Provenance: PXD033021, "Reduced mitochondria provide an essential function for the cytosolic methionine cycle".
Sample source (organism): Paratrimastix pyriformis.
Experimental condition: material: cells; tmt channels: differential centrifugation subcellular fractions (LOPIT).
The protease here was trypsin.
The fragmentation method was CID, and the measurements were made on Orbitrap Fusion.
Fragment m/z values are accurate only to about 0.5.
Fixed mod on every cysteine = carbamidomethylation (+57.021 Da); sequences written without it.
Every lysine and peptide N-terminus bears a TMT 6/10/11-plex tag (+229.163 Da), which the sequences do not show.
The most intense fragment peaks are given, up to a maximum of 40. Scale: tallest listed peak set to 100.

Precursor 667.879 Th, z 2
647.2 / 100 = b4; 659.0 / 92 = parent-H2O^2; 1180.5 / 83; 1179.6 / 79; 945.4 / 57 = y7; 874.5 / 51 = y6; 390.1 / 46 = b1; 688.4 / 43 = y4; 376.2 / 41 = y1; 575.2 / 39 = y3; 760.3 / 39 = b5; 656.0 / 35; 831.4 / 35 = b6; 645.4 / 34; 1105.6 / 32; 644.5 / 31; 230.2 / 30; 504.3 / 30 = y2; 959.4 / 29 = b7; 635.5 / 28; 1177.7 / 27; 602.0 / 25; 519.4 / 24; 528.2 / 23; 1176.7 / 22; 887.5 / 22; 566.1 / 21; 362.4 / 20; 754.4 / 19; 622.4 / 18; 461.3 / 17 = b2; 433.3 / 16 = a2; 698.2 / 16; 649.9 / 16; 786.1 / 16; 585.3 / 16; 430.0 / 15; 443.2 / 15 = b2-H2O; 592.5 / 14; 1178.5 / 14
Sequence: CAGELAQK (99%)
PTMs: only the fixed ones
Formula: C51[13C]8H101N13[15N]2O17S
Share of listed intensity explained: 49%
Bonds covered: 6 of 7
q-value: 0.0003
Protein: tRNA-splicing endonuclease positive effector (PAPYR_10549, A0ABQ8U5S2)
Protein positions: 3197-3204
Species: Paratrimastix pyriformis